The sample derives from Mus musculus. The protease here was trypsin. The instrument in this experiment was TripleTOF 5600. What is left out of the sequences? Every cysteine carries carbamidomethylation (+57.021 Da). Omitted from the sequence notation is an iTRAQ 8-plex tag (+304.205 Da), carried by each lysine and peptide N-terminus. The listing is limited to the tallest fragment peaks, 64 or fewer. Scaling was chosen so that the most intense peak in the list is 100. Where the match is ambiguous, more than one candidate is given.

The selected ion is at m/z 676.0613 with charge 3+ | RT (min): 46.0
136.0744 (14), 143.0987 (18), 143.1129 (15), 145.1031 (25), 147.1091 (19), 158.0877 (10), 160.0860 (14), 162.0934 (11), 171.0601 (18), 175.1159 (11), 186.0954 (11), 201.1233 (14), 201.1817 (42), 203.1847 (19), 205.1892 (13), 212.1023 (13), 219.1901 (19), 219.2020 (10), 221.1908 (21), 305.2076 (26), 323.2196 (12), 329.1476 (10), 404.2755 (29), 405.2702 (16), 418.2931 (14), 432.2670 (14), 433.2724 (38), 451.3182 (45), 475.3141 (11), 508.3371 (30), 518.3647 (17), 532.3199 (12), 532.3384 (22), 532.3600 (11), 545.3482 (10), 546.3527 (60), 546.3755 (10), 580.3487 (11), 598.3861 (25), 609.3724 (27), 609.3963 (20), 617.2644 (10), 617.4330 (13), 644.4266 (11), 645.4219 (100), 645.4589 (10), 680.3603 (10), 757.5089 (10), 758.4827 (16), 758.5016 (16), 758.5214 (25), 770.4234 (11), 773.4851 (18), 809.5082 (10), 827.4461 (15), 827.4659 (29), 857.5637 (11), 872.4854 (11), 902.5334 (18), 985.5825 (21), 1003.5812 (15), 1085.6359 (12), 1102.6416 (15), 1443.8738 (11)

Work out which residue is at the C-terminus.
K, lysine.

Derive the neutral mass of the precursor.
The neutral mass is 2025.162 Da, from (m/z − 1.00728) × 3.

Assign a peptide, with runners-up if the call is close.
GALVIVNDLGGDFK - 0.99

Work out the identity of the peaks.
645.4219 b4, 546.3527 b3, 451.3182 y1, 433.2724 b2, 827.4659 y5, 598.3861 y2, 518.3647 a3, 758.5016 b5, 405.2702 a2, 857.5637 b6, 770.4234 y4

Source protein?
Peroxisomal multifunctional enzyme type 2 (Hsd17b4, P51660), residues 33 to 46.

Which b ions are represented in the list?
b2, b3, b4, b5 and b6.

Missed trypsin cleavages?
The peptide contains none.

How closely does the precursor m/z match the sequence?
Theoretical m/z 676.0646; mass error -4.9 ppm.